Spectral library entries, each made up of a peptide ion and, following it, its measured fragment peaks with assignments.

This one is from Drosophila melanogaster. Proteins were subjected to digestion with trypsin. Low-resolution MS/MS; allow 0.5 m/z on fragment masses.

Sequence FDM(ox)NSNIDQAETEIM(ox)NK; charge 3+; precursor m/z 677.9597
    244.08=7 "y2-NH3"
    261.19=6
    408.15=23 "y3"
    409.20=6 "y3 iso1"
    444.15=5
    467.08=7
    467.86=5
    468.84=10
    476.34=7 "y8^2+"
    477.31=10 "b8^2+"
    485.91=5
    521.21=29 "y4"
    522.13=8 "y4 iso1"
    524.11=10 "b4"
    527.25=5
    531.36=11 "y9-H2O^2+"
    532.53=10
    533.32=5
    540.14=6 "y9^2+"
    541.25=25 "b9^2+"
    544.99=5
    557.25=5
    559.43=7
    563.91=4
    568.09=15
    576.83=85 "b10^2+"
    577.69=11
    588.61=12
    589.53=8
    597.92=19 "y10^2+"
    611.17=9 "b5"
    612.17=5 "b5 iso1"
    624.39=5
    627.00=5
    632.57=15
    641.44=29 "b11^2+"
    642.33=5
    645.42=5
    650.37=29 "y5"
    651.34=15 "y5 iso1"
    654.56=7
    655.51=5
    656.52=11
    657.34=6
    660.50=27
    661.36=5
    663.72=5
    666.25=100
    667.08=16
    669.61=5
    691.97=8 "b12^2+"
    707.15=5 "b6-H2O"
    708.21=5 "b6-NH3"
    725.17=16 "b6"
    726.29=8 "b6 iso1"
    734.36=7
    738.81=9
    747.46=34 "b13-H2O^2+"
    751.30=57 "y6"
    752.32=19 "y6 iso1"
    755.16=9
    756.43=16 "b13^2+"
    803.16=6
    804.02=8
    805.04=5
    812.98=16 "b14^2+"
    821.31=13 "b7-NH3"
    822.36=7 "b7-NH3 iso1"
    838.24=34 "b7"
    839.23=17 "b7 iso1"
    840.30=5
    847.41=6
    859.38=17
    862.32=15 "y7-H2O"
    863.40=10 "y7-H2O iso1"
    869.42=5
    877.03=11
    878.15=8
    880.34=46 "y7"
    881.32=16 "y7 iso1"
    882.31=6
    886.49=16 "b15^2+"
    887.33=7
    933.39=15 "y8-H2O"
    934.48=10 "y8-H2O iso1"
    935.40=8
    943.37=6
    944.22=5
    951.45=26 "y8"
    952.40=10 "y8 iso1"
    953.32=17 "b8"
    954.41=6 "b8 iso1"
    958.52=8
    968.31=5
    1064.35=6 "b9-NH3"
    1071.65=5
    1081.44=10 "b9"
    1082.45=6 "b9 iso1"
    1152.44=9 "b10"
    1281.45=5 "b11"
Chance of being right: 0.99